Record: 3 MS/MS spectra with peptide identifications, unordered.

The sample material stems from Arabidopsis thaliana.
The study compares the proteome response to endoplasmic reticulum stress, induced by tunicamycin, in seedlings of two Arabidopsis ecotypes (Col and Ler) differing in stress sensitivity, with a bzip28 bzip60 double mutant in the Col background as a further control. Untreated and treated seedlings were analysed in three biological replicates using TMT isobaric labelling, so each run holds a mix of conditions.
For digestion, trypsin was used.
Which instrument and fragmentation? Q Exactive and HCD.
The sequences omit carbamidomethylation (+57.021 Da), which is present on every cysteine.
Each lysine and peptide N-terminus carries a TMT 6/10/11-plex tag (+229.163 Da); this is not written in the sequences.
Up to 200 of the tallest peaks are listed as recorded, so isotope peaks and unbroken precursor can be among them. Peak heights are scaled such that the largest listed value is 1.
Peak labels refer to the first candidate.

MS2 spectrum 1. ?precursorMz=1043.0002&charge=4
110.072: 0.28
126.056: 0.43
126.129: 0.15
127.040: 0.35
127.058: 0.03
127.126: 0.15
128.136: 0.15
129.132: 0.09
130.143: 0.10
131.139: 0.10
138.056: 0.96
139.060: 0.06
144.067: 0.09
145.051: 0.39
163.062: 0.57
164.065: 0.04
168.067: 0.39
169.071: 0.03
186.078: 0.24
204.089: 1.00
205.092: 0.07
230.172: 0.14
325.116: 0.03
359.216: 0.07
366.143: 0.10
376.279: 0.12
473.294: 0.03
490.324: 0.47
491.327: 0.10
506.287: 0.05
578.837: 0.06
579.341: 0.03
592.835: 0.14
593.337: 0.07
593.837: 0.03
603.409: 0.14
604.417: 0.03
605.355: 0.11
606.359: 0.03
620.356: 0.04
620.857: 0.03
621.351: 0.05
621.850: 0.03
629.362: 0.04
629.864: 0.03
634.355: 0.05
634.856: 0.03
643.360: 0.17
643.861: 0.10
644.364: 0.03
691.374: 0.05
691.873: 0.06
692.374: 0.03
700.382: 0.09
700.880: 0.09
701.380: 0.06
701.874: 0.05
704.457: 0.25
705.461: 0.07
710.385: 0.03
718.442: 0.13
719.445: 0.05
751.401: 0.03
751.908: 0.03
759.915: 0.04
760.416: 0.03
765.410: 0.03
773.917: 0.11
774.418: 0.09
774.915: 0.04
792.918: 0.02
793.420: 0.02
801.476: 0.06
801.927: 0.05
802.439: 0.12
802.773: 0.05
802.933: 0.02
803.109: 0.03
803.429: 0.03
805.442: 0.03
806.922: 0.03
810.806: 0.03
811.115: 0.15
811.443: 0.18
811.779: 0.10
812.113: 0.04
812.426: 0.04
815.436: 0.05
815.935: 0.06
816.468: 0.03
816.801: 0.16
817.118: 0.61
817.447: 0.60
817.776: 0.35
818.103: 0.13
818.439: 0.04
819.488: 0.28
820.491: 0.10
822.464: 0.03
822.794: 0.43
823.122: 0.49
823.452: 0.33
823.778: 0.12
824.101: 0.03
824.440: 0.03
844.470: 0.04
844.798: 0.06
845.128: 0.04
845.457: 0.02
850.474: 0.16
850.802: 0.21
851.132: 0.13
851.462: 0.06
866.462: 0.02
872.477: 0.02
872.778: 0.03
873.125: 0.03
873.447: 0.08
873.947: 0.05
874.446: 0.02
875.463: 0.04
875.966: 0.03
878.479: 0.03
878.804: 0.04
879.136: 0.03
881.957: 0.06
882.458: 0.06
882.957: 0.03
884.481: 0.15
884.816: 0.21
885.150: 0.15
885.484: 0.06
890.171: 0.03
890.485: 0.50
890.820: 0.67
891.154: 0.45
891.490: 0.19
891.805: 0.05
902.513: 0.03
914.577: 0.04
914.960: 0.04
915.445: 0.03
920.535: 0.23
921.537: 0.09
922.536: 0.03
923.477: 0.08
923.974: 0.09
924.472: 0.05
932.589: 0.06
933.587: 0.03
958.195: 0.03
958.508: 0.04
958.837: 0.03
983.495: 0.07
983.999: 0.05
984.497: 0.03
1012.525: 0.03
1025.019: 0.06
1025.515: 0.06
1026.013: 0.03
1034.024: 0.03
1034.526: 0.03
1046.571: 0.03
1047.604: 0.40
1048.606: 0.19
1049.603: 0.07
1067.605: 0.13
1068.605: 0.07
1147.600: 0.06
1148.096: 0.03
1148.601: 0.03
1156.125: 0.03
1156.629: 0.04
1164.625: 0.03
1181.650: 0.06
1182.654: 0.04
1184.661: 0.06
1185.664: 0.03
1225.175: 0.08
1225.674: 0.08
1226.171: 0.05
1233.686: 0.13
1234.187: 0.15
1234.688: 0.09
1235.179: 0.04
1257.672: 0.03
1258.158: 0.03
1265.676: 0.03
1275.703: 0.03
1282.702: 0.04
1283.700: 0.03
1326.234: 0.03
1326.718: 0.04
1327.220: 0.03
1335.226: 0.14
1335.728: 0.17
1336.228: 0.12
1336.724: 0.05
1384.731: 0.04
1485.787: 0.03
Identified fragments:
oxonium HexNAc 204.089
oxonium HexNAc fragment 138.056
Y1 3+ isotope 890.820
Y1 3+ 890.485
Y0 3+ isotope 823.122
y2 490.324
Y1 3+ 2nd isotope 891.154
Y0 3+ 822.794
b7 1047.604
oxonium HexNAc-2H2O 168.067
Y0 3+ 2nd isotope 823.452
b5 819.488
immonium H 110.072
y4 704.457
oxonium HexNAc-H2O 186.078
y6 920.535
b7 isotope 1048.606
Y1 3+ 3rd isotope 891.490
b9 2+ 643.360
Y1 2+ isotope 1335.728
reporter 126.129
Y0 2+ isotope 1234.187
reporter 128.136
reporter 127.126
Y1 2+ 1335.226
b8 2+ 592.835
whole tag 230.172
y3 603.409
Y0 2+ 1233.686
y7 1067.605
b4 718.442
Y1 2+ 2nd isotope 1336.228
Y0 3+ 3rd isotope 823.778
y1 376.279
b3 605.355
b11 2+ 773.917
reporter 131.139
b5 isotope 820.491
oxonium HexHexNAc 366.143
reporter 130.143
y2 isotope 491.327
b9 2+ isotope 643.861
b10 2+ 700.382
reporter 129.132
b11 2+ isotope 774.418
b10 2+ isotope 700.880
Y0 2+ 2nd isotope 1234.688
b14-H2O 2+ isotope 923.974
y6 isotope 921.537
oxonium HexNAc fragment 144.067
b14-H2O 2+ 923.477
b13-NH3 2+ 873.447
oxonium HexNAc isotope 205.092
y4 isotope 705.461
b7 2nd isotope 1049.603
b8 2+ isotope 593.337
y7 isotope 1068.605
b1 359.216
b13 2+ isotope 882.458
b13 2+ 881.957
y8 1181.650
oxonium HexNAc fragment isotope 139.060
b10 2+ 2nd isotope 701.380
b8 1184.661
b12-NH3 2+ 815.935
b5-H2O 801.476
b10-NH3 2+ 691.873
Y1 2+ 3rd isotope 1336.724
b9-H2O 2+ 634.355
b2 506.287
b13-NH3 2+ isotope 873.947
b14-H2O 2+ 2nd isotope 924.472
b4 isotope 719.445
b10 2+ 3rd isotope 701.874
b10-H2O 2+ 691.374
b12-H2O 2+ 815.436
y9 1282.702
b11 2+ 2nd isotope 774.915
Y0 2+ 3rd isotope 1235.179
y8 isotope 1182.654
y9-NH3 1265.676
b3 isotope 606.359
b9 2+ 2nd isotope 644.364
b13 2+ 2nd isotope 882.957
y10 2+ 710.385
b9-H2O 2+ isotope 634.856
b8 isotope 1185.664
b11-NH3 2+ 765.410
y2-NH3 473.294
oxonium HexNAc-2H2O isotope 169.071
y8-NH3 1164.625
y3 isotope 604.417
b10-NH3 2+ isotope 692.374
b8 2+ 2nd isotope 593.837
y9 isotope 1283.700
y6 2nd isotope 922.536
b13-NH3 2+ 2nd isotope 874.446
Proposed peptide: EFVLTLDHTNFTDTINK carrying about 1703 Da of N-glycan of unsettled composition (confidence 90%)

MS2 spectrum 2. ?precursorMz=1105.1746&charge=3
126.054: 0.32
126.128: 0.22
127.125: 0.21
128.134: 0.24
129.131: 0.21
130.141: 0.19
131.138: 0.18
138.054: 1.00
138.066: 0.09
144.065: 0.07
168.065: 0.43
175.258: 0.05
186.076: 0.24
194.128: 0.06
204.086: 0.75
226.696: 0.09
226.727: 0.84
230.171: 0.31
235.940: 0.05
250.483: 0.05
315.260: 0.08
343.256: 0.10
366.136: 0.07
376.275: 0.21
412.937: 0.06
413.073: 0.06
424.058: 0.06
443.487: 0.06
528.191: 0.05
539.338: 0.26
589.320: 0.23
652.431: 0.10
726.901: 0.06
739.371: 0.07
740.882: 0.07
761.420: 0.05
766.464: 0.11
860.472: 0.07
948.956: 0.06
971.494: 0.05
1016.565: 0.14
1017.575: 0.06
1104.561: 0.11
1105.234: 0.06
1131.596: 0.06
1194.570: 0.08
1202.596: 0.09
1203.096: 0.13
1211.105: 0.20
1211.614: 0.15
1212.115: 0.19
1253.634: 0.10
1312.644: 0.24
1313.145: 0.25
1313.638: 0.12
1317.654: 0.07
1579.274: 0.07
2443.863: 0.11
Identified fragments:
oxonium HexNAc fragment 138.054
oxonium HexNAc 204.086
oxonium HexNAc-2H2O 168.065
whole tag 230.171
y2 539.338
Y1 2+ isotope 1313.145
Y1 2+ 1312.644
oxonium HexNAc-H2O 186.076
reporter 128.134
b3 589.320
reporter 126.128
reporter 127.125
reporter 129.131
y1 376.275
Y0 2+ 1211.105
Y0 2+ 2nd isotope 1212.115
reporter 130.141
reporter 131.138
Y0 2+ isotope 1211.614
y6 1016.565
Y1 2+ 2nd isotope 1313.638
y4 766.464
b1 343.256
y3 652.431
a1 315.260
oxonium HexHexNAc 366.136
y9 1317.654
oxonium HexNAc fragment 144.065
y7 1131.596
y6 isotope 1017.575
oxonium Hex2HexNAc 528.191
Proposed peptide: IMDGSN(+892.32)GSIADDSYNLYK (confidence 90%)
Modified residues: an N-glycan of composition HexNAc2Hex3 on N6
Precursor mass error: -2.6 ppm
Residues whose order the peaks leave open: M2-D3, G4-I9, A10-D11, S13-Y14

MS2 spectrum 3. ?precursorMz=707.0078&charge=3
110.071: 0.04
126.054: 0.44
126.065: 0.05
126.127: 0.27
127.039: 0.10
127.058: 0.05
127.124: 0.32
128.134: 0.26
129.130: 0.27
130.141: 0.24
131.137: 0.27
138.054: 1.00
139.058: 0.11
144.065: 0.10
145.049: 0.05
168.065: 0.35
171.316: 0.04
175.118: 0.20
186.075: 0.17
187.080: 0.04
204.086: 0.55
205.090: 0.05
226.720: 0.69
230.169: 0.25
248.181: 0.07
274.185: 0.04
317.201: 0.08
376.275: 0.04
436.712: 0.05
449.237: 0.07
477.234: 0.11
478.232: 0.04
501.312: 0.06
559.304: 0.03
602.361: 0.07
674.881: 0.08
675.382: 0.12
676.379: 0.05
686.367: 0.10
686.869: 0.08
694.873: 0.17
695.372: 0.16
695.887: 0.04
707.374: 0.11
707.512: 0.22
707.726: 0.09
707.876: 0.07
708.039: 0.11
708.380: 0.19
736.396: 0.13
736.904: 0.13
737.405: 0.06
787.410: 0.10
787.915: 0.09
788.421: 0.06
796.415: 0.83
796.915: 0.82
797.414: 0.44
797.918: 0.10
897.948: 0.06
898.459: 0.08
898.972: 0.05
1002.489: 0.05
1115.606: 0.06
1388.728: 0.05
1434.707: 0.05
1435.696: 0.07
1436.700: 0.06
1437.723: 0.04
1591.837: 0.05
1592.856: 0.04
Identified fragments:
oxonium HexNAc fragment 138.054
Y1 2+ 796.415
Y1 2+ isotope 796.915
oxonium HexNAc 204.086
Y1 2+ 2nd isotope 797.414
oxonium HexNAc-2H2O 168.065
reporter 127.124
reporter 129.130
reporter 126.127
reporter 131.137
reporter 128.134
whole tag 230.169
reporter 130.141
y1 175.118
oxonium HexNAc-H2O 186.075
Y0 2+ 694.873
Y0 2+ isotope 695.372
oxonium HexNAc fragment isotope 139.058
b2 477.234
Y1 2+ 3rd isotope 797.918
oxonium HexNAc fragment 144.065
b5 787.410
b1 317.201
Y2 2+ isotope 898.459
y5 602.361
a2 449.237
b5 isotope 788.421
Y2 2+ 897.948
y4 501.312
oxonium HexNAc isotope 205.090
Y1 1591.837
Y0 1388.728
Y2 2+ 2nd isotope 898.972
b7 1002.489
b2 isotope 478.232
Y1 isotope 1592.856
oxonium HexNAc-H2O isotope 187.080
y2 274.185
Proposed peptide: SCPN(+730.26)VTNIVR (confidence 90%)
Modified residues: an N-glycan of composition HexNAc2Hex2 on N4
Precursor mass error: -3.4 ppm
Residues whose order the peaks leave open: P3-V5